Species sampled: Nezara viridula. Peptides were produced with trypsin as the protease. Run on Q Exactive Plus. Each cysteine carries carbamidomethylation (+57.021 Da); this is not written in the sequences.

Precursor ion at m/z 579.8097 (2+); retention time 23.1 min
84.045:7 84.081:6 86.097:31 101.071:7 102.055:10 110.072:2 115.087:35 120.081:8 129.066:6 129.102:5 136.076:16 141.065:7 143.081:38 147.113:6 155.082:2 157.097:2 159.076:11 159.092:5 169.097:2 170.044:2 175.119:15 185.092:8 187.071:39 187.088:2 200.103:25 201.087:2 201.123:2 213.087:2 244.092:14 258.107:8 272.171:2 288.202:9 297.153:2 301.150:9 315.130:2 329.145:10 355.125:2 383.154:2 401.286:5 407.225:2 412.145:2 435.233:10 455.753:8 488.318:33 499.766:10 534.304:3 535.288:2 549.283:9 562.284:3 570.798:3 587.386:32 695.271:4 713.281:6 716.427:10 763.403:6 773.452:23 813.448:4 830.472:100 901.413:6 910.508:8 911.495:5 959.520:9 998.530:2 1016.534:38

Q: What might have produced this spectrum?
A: AAGEGGEVSIIR
Confidence in the match: 99%

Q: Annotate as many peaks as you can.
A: imm(E-H2O) at 84.045 | imm(L/I) at 86.097 | int(AG-CO) at 101.071 | imm(E) at 102.055 | a(2) at 115.087 | int(AG) at 129.066 | b(2) at 143.081 | int(GE-CO) at 159.076 | y(1) at 175.119 | int(GE) at 187.071 | b(3) at 200.103 | int(SI) at 201.123 | int(GEG) at 244.092 | int(AGE) at 258.107 | y(2) at 288.202 | a(4) at 301.150 | int(AGEG) at 315.130 | b(4) at 329.145 | y(3) at 401.286 | y(8)-NH3²⁺ at 407.225 | y(4) at 488.318 | y(10)-H2O²⁺ at 499.766 | y(11)-H2O²⁺ at 535.288 | p-H2O²⁺ at 570.798 | y(5) at 587.386 | y(6) at 716.427 | y(7) at 773.452 | y(8)-NH3 at 813.448 | y(8) at 830.472 | y(9) at 959.520 | y(10)-H2O at 998.530 | y(10) at 1016.534

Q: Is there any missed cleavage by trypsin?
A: No site was missed.